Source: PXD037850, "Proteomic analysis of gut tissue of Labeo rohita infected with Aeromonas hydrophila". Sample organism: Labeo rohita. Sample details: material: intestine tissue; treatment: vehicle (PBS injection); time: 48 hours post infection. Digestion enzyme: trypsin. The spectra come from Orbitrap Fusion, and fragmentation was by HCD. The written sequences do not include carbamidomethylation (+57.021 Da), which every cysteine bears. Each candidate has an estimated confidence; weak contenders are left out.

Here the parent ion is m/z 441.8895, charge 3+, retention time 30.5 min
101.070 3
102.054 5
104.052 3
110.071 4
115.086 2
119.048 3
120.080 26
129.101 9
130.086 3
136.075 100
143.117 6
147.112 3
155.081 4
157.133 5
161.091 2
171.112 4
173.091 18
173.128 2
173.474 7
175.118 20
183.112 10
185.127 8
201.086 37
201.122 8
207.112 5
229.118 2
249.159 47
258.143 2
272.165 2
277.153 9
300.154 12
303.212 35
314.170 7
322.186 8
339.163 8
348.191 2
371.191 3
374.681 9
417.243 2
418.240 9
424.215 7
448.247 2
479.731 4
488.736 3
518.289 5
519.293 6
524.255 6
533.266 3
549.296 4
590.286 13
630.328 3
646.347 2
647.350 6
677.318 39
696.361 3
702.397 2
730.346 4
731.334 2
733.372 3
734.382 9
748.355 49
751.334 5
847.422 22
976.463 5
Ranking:
1) YLAEVASGDDKR (firm)
Mods: none; Formula: C56H90N16O21; Calculated mass: 1322.6466 Da; Precursor mass error: +0.0 ppm; Backbone bonds with an ion: 10 of 11; Precursor neutral mass: 1322.647 Da; Residues whose order the peaks leave open: Y1-L2
Peaks accounted for: {"y1": 175.118, "y2": 303.212, "y3": 418.240, "y4": 533.266, "y5": 590.286, "y6": 677.318, "y6²⁺": 339.163, "y7": 748.355, "y7²⁺": 374.681, "y8": 847.422, "y8²⁺": 424.215, "y9": 976.463, "y9²⁺": 488.736, "y10²⁺": 524.255, "b2": 277.153, "b3": 348.191, "y7-H2O": 730.346, "y7-NH3": 731.334, "y9-H2O²⁺": 479.731, "a2": 249.159, "VA-CO internal": 143.117, "LA-CO internal": 157.133, "VA internal": 171.112, "AE-CO internal": 173.091, "LA internal": 185.127, "AE internal": 201.086, "EV-CO internal": 201.122, "EV internal": 229.118, "VAS internal": 258.143, "AEV internal": 300.154, "LAE internal": 314.170, "AEVA internal": 371.191, "imm(E)": 102.054, "imm(Y)": 136.075}